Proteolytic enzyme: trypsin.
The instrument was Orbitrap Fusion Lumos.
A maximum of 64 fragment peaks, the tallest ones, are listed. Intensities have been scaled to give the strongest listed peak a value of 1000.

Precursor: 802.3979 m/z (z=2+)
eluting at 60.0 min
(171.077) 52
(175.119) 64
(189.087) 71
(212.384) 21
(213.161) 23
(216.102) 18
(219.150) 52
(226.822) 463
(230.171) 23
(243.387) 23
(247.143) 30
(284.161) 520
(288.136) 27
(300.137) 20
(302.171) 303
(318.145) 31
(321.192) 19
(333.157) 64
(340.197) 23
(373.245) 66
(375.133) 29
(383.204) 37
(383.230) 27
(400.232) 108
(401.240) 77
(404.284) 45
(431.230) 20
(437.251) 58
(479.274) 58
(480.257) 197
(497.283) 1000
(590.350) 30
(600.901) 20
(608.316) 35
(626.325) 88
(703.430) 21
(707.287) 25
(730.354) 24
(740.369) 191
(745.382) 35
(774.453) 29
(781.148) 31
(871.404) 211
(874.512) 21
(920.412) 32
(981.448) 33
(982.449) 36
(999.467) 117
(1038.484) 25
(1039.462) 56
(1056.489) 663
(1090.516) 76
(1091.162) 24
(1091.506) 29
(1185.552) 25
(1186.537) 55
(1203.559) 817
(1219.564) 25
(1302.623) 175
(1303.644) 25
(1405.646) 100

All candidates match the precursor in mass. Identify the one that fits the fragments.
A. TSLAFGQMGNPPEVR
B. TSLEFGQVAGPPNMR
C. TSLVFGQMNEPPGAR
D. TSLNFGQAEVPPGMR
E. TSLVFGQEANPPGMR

C (TSLVFGQMNEPPGAR).

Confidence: 0.99
Fragment annotation:
b2-H2O	171.08
y1	175.12
b2	189.09
internal LV	213.16
internal VF-CO	219.15
internal VF	247.14
b3-H2O	284.16
b3	302.17
internal FGQ	333.16
a4	373.25
internal MNE	375.13
y4-NH3	383.20
b4-H2O	383.23
y4	400.23
b4	401.24
y5-NH3	480.26
y5	497.28
y6-H2O	608.32
y6	626.33
y7	740.37
y8	871.40
y9-NH3	982.45
y9	999.47
y10-H2O	1038.48
y10-NH3	1039.46
y10	1056.49
y11-H2O	1185.55
y11	1203.56
y12	1302.62